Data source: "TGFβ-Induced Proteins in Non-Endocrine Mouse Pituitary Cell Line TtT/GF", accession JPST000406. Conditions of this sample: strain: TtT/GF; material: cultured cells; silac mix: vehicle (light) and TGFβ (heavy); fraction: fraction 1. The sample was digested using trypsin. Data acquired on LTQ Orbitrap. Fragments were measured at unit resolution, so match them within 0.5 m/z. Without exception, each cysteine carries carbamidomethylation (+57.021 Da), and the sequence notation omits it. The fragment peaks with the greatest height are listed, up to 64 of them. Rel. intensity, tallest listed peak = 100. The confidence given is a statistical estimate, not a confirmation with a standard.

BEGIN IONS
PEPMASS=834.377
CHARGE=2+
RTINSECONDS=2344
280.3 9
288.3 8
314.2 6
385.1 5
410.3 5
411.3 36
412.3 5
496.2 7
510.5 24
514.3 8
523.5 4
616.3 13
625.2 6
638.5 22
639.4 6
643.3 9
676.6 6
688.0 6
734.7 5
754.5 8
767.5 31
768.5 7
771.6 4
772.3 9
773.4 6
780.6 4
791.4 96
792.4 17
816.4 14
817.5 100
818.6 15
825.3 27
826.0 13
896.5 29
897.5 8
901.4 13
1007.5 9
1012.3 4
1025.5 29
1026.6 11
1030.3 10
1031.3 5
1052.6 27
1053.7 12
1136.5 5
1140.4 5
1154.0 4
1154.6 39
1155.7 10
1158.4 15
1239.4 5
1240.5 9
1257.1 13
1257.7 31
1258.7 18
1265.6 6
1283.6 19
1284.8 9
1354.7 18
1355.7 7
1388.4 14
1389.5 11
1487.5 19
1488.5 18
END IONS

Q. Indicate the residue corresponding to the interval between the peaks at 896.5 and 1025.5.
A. The difference is 129.0, which corresponds to glutamate (E), residue mass 129.0.

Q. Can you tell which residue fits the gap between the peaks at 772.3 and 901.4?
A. For a gap of 129.1, the match is glutamate (E), with residue mass 129.0.

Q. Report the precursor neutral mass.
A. Result 1666.739 Da; calc: (m/z − 1.00728) × 2.

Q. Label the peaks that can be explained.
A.
280.3,y2
314.2,b3
411.3,y3
412.3,y3 isotope
496.2,b5-H2O
510.5,y4
514.3,b5
625.2,b6-H2O
638.5,y5
639.4,y5 isotope
643.3,b6
767.5,y6
768.5,y6 isotope
772.3,b7
773.4,b7 isotope
825.3,parent-H2O++
896.5,y7
897.5,y7 isotope
901.4,b8
1007.5,y8-H2O
1012.3,b9-H2O
1025.5,y8
1026.6,y8 isotope
1136.5,y9-H2O
1140.4,b10-H2O
1154.6,y9
1155.7,y9 isotope
1158.4,b10
1240.5,b11-NH3
1257.7,b11
1258.7,b11 isotope
1265.6,y10-H2O
1283.6,y10
1284.8,y10 isotope
1354.7,y11
1355.7,y11 isotope

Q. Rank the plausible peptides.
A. SPEAEEEEEQVMVR[Label:13C(6)]
Probability correct: 0.99

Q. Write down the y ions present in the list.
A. y2, y3, y4, y5, y6, y7, y8, y9, y10 and y11.

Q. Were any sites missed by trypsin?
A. Missed sites: 0.

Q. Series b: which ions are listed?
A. b3, b5, b6, b7, b8, b10 and b11.